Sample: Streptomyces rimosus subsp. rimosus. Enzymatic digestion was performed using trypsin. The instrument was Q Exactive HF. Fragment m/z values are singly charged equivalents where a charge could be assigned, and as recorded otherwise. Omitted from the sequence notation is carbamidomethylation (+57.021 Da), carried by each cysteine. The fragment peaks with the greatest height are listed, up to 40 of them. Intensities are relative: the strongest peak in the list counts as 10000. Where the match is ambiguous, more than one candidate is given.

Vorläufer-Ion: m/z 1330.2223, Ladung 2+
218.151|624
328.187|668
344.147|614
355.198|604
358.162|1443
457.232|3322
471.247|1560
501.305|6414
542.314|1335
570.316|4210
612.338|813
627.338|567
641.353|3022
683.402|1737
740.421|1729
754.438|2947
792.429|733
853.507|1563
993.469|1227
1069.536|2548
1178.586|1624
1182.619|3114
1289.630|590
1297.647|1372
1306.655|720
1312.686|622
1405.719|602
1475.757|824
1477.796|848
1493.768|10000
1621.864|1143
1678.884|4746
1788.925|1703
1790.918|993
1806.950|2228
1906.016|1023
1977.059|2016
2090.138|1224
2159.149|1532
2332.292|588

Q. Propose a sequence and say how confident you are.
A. IVDELIAVQGKPVDIGGYYQPSVAK
How sure: confident, 99%

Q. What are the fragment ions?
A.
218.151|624 y2
328.187|668 b3
344.147|614 int VDE
355.198|604 int PSVA
358.162|1443 int DEL
457.232|3322 b4
471.247|1560 int DELI
501.305|6414 y5
542.314|1335 ?
570.316|4210 b5
612.338|813 y6-NH3
627.338|567 ?
641.353|3022 ?
683.402|1737 b6
740.421|1729 ?
754.438|2947 b7
792.429|733 y7
853.507|1563 b8
993.469|1227 ?
1069.536|2548 y10
1178.586|1624 ?
1182.619|3114 y11
1289.630|590 ?
1297.647|1372 y12
1306.655|720 ?
1312.686|622 ?
1405.719|602 ?
1475.757|824 y14-H2O
1477.796|848 ?
1493.768|10000 y14
1621.864|1143 y15
1678.884|4746 y16
1788.925|1703 y17-H2O
1790.918|993 ?
1806.950|2228 y17
1906.016|1023 y18
1977.059|2016 y19
2090.138|1224 y20
2159.149|1532 b20
2332.292|588 ?